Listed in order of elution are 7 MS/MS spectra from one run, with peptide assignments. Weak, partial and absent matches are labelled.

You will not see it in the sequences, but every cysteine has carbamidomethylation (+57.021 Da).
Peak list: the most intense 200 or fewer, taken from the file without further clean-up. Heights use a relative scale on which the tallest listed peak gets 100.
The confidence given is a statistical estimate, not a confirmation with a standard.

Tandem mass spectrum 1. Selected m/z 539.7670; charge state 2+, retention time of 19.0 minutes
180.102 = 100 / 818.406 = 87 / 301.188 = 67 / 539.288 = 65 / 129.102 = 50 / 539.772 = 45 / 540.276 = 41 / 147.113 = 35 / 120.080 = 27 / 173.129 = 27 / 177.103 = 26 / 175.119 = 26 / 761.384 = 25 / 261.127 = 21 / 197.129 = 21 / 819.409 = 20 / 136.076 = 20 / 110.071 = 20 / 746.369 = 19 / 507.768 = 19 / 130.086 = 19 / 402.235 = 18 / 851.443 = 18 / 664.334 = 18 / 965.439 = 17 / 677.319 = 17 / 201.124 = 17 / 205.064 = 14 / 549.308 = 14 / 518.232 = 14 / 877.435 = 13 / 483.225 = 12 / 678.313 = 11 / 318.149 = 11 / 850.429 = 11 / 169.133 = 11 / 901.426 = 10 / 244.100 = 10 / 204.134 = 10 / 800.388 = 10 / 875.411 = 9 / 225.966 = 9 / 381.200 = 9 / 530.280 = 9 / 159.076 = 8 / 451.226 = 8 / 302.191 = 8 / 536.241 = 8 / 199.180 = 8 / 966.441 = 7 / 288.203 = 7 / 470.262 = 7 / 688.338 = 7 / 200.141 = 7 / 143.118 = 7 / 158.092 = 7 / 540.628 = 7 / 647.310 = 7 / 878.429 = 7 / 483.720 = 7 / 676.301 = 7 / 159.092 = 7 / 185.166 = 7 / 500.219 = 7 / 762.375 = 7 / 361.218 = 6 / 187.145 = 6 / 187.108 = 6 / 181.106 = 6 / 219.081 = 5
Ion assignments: no ion series assigned
Peptide matches: not identified

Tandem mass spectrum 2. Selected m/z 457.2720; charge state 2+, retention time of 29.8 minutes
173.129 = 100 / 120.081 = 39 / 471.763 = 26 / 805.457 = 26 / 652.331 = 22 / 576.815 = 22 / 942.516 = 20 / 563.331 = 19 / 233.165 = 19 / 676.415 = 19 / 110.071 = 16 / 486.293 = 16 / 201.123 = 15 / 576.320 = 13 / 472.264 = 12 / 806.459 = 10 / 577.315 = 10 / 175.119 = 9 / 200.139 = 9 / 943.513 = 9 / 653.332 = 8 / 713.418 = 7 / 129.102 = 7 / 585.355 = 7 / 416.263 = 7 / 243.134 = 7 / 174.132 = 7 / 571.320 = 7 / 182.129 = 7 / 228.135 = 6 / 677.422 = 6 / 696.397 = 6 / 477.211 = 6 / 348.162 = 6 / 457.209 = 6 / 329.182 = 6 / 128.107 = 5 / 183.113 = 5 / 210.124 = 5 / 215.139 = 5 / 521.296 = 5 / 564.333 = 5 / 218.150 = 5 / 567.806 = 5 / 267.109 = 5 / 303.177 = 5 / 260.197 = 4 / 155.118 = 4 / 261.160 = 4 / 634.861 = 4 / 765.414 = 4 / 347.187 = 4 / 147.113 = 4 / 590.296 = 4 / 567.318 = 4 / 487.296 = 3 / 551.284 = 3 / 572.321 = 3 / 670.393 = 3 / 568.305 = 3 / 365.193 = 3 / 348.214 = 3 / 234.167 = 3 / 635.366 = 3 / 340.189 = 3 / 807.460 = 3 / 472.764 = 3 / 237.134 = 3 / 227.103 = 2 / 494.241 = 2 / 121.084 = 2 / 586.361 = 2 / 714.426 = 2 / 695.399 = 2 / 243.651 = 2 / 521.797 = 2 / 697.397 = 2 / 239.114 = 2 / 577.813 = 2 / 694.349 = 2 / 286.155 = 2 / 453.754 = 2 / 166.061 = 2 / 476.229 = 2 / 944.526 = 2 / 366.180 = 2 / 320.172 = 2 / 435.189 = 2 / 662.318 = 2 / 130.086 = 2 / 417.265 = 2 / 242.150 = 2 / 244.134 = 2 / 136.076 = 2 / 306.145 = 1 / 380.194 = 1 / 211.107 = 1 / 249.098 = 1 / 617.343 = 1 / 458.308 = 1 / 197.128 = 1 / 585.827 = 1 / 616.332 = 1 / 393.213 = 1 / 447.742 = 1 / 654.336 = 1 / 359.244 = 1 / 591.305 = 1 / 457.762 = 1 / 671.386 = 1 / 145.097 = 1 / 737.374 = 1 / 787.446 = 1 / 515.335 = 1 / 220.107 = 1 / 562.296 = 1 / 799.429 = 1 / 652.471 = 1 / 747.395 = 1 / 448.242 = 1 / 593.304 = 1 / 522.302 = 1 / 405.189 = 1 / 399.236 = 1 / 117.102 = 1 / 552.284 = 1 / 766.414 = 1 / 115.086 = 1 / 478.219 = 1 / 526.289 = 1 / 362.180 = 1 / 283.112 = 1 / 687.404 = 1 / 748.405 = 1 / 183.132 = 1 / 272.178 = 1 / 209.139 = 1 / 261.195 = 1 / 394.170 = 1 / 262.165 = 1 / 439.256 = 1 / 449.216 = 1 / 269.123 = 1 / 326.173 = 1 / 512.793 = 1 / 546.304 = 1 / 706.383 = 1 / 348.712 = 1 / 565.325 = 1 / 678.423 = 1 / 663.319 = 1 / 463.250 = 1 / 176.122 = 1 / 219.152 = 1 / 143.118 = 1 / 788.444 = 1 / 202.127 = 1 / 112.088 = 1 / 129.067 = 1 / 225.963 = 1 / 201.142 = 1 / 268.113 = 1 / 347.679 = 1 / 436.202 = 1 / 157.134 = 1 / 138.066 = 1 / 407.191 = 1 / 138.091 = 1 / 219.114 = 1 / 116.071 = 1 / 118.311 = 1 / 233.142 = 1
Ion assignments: y(1) at 147.11 | y(2) at 260.20 | y(4) at 486.29 | y(4)++ at 243.65 | y(5) at 585.36 | y(6) at 713.42 | b(2) at 201.12 | b(3) at 329.18 | y(1)-H2O at 129.10 | y(1)-NH3 at 130.09 | y(6)-NH3 at 696.40 | b(2)-H2O at 183.11 | a(2) at 173.13 | internal VPE at 326.17 | internal PEI at 340.19 | internal VPEI at 439.26 | a(2) M+1 at 174.13 | b(2) M+1 at 202.13 | y(4) M+1 at 487.30 | y(5) M+1 at 586.36 | y(6)-NH3 M+1 at 697.40 | y(6) M+1 at 714.43
Peptide matches:
- SLQVPEIK (confidence 0.70)
- other (confidence 0.30)
Likely also present: TVQVHEIFLQR (3+, m/z 457.26): y(1) at 175.12 | y(2) at 303.18 | y(3) at 416.26 | y(4) at 563.33 | y(5) at 676.42 | b(6) at 694.35 | y(6) at 805.46 | y(7) at 942.52

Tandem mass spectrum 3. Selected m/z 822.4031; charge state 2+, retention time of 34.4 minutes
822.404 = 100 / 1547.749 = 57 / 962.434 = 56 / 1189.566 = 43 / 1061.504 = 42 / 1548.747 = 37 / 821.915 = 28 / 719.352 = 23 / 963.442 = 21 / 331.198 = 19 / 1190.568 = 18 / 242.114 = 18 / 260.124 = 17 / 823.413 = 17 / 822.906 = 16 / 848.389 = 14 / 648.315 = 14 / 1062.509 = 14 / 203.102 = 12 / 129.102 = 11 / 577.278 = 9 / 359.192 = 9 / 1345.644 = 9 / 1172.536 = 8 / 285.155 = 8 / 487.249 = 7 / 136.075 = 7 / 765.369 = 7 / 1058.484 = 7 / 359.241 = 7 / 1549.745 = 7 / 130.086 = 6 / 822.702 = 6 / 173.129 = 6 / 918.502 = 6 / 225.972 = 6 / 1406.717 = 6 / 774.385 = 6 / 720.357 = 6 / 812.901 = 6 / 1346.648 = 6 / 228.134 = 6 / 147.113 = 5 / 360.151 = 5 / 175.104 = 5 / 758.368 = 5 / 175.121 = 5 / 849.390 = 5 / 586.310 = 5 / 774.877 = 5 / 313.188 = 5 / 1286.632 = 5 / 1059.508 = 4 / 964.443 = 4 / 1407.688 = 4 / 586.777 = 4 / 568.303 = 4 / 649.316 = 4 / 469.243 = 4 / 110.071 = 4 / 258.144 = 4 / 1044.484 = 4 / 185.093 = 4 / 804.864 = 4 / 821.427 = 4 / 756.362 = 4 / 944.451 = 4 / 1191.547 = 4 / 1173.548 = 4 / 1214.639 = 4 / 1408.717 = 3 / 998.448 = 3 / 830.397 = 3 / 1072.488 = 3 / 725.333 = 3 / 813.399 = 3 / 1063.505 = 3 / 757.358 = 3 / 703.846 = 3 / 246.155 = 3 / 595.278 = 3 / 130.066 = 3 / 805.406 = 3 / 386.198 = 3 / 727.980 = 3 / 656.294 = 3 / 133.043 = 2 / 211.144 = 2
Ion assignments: no ion series assigned
Peptide matches: none found

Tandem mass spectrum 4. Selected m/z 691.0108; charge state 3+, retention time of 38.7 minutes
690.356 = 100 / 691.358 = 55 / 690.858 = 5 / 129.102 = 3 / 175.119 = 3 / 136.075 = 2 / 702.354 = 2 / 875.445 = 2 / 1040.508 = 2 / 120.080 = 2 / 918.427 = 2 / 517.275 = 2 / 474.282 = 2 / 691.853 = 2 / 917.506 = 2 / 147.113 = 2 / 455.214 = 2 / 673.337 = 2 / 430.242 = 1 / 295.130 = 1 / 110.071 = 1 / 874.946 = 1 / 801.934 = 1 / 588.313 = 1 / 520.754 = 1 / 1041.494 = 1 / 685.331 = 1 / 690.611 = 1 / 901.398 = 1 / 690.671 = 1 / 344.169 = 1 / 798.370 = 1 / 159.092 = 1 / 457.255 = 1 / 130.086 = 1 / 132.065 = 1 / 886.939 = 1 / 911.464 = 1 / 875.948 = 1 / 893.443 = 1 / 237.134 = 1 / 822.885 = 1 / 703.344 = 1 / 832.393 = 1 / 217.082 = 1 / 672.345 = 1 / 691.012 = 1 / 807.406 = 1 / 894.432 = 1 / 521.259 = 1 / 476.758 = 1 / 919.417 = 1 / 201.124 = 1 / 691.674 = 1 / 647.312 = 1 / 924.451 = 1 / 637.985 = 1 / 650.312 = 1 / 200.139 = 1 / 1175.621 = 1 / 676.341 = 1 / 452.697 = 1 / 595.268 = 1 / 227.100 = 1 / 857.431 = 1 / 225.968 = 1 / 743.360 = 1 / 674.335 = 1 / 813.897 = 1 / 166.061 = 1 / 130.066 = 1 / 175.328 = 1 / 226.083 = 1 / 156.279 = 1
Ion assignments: y(1) at 175.12 | y(4) at 430.24 | y(5) at 517.28 | y(6) at 588.31 | y(7) at 702.35 | y(9) at 918.43 | b(7) at 798.37 | b(8) at 911.46 | b(9) at 1040.51 | b(9)++ at 520.75 | b(12)++ at 685.33 | y(9)-NH3 at 901.40 | b(8)-H2O at 893.44 | b(12)-H2O++ at 676.34 | p+++ at 691.01 | immonium H at 110.07 | immonium F at 120.08 | b(9)++ M+1 at 521.26
Peptide matches:
- FPTSHIDIEISENASPGTR (confidence 0.99)

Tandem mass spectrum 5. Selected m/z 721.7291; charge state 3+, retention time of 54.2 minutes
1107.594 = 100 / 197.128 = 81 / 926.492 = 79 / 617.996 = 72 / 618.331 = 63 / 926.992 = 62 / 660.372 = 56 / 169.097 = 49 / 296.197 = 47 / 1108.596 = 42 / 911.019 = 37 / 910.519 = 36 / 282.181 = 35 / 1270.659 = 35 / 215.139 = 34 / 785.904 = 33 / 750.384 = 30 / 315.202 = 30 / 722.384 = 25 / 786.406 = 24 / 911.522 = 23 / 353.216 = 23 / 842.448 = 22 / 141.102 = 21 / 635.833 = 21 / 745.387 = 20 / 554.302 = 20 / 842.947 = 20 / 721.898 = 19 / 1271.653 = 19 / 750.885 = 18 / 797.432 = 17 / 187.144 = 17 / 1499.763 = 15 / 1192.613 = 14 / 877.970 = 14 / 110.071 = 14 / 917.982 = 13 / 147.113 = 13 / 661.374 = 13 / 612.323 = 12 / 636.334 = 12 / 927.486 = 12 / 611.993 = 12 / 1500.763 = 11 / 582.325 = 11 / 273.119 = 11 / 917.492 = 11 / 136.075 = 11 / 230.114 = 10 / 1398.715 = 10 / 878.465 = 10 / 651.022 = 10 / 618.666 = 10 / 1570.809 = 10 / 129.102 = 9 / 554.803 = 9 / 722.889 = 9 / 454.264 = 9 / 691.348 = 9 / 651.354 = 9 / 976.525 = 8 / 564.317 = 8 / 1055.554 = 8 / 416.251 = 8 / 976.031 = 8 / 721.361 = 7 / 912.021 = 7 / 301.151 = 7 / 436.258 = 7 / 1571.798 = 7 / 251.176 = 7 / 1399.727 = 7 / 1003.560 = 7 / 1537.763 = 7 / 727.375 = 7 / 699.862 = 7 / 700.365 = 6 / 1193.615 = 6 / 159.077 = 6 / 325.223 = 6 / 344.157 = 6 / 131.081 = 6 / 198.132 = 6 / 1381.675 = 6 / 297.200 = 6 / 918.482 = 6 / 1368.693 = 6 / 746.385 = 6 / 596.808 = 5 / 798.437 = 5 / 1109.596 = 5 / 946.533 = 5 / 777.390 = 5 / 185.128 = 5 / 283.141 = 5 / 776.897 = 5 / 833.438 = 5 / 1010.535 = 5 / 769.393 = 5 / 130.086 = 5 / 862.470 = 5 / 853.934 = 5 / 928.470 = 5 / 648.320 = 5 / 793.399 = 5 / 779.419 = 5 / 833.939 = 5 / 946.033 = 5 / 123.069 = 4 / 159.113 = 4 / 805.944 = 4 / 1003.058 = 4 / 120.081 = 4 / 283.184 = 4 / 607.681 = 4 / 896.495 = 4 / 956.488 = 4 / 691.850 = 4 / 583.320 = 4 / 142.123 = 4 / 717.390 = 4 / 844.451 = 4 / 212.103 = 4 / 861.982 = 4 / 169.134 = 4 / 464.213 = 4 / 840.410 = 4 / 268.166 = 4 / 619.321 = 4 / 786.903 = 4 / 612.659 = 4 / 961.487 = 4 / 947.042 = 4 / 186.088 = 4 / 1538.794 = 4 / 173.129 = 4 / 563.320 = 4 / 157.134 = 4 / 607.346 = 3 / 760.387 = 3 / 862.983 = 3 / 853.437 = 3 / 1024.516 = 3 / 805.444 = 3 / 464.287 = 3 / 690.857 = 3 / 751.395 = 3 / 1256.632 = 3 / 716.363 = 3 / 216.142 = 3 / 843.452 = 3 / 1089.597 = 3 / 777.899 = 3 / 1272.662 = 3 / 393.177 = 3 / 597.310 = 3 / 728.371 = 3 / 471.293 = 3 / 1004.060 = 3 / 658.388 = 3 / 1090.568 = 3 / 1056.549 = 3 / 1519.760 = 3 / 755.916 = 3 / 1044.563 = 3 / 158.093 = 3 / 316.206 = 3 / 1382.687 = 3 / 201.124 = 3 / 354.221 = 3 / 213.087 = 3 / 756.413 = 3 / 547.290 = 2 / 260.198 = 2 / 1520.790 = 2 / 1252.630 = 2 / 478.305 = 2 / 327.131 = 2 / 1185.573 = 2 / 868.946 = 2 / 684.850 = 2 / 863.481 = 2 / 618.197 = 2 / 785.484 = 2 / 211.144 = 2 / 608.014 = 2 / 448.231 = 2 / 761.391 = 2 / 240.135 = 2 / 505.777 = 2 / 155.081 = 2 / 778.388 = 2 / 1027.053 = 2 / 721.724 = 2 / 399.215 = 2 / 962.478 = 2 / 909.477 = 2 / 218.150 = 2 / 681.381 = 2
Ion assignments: y(1) at 147.11 | y(2) at 260.20 | y(7) at 785.48 | y(14)++ at 755.92 | y(15)++ at 805.44 | y(16)++ at 861.98 | y(17)++ at 910.52 | y(18)++ at 946.03 | y(19)++ at 1003.06 | b(2) at 159.08 | b(3) at 273.12 | b(4) at 344.16 | y(1)-H2O at 129.10 | y(1)-NH3 at 130.09 | y(12)-H2O++ at 619.32 | b(4)-NH3 at 327.13 | a(2) at 131.08 | y(14)++ M+1 at 756.41 | y(15)++ M+1 at 805.94 | y(17)++ M+1 at 911.02 | y(17)++ M+2 at 911.52 | y(17)++ M+3 at 912.02 | y(18)++ M+1 at 946.53 | y(18)++ M+2 at 947.04 | y(19)++ M+1 at 1003.56 | y(19)++ M+2 at 1004.06
Peptide matches:
- SANAPLVVRPDSGNPLDTVLK (confidence 0.60)
- other (confidence 0.40)
Likely also present: ITVPALATQYPNVHPFTPAK (3+, m/z 722.40): b(2) at 215.14 | y(2) at 218.15 | y(3) at 315.20 | y(4) at 416.25 | y(5) at 563.32 | y(6) at 660.37 | y(7) at 797.43 | y(8) at 896.50 | y(10) at 1107.59 | y(11) at 1270.66 | y(12) at 1398.72 | y(13) at 1499.76 | y(14) at 1570.81

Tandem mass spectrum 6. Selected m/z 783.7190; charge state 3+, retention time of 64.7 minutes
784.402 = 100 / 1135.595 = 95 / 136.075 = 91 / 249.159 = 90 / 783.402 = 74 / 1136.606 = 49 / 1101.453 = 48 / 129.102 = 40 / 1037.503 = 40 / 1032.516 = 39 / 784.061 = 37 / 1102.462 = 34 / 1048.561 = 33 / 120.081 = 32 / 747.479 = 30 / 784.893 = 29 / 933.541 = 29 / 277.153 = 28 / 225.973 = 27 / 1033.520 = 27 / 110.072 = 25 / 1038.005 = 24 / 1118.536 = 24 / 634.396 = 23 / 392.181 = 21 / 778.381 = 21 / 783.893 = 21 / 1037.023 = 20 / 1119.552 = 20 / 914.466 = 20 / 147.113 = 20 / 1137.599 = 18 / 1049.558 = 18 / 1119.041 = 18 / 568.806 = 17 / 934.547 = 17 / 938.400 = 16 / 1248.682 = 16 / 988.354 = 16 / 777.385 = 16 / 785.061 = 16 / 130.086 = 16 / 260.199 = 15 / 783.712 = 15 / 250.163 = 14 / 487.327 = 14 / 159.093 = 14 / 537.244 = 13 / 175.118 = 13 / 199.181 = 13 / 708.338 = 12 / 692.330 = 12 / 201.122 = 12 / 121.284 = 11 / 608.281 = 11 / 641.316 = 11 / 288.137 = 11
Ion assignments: no ion series assigned
Peptide matches: no confident match

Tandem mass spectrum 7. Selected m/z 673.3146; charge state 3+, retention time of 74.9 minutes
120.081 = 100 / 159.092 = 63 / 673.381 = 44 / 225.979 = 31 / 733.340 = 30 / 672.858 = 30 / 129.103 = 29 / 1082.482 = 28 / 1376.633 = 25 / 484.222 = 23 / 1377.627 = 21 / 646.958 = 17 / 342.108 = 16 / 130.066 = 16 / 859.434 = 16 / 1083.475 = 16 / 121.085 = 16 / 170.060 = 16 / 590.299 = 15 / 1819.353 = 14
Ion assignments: no ion series assigned
Peptide matches: unassigned

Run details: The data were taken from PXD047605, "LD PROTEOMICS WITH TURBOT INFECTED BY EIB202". The material is from Scophthalmus maximus. Protease: trypsin. MS instrument: Q Exactive HF | fragmentation: HCD.